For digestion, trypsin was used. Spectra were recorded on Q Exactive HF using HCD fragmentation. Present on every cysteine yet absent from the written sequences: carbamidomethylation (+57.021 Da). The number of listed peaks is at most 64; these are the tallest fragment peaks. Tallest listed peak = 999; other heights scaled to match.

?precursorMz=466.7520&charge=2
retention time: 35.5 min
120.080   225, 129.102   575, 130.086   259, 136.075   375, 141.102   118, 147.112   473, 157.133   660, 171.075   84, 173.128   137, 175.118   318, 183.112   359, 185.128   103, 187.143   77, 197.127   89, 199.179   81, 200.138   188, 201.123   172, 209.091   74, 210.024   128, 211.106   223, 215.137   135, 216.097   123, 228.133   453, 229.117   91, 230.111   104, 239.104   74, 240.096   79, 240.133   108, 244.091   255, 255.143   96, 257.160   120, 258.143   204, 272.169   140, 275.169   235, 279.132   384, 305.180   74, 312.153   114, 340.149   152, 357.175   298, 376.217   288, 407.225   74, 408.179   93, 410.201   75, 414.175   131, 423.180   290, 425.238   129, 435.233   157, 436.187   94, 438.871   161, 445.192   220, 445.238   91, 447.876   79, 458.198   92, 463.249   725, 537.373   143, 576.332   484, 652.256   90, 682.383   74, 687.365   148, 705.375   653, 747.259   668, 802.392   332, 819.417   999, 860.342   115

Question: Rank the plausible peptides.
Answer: {"INELSTQK": "secure, 99%"}

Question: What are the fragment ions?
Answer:
- 147.112: y1
- 275.169: y2
- 376.217: y3
- 463.249: y4
- 576.332: y5
- 705.375: y6
- 819.417: y7
- 228.133: b2
- 357.175: b3
- 129.102: y1-H2O
- 130.086: y1-NH3
- 257.160: y2-H2O
- 258.143: y2-NH3
- 445.238: y4-H2O
- 687.365: y6-H2O
- 802.392: y7-NH3
- 211.106: b2-NH3
- 340.149: b3-NH3
- 200.138: a2
- 173.128: int(LS-CO)
- 183.112: int(LS-H2O)
- 201.123: int(LS)
- 216.097: int(NE-CO)
- 230.111: int(TQ)
- 244.091: int(NE)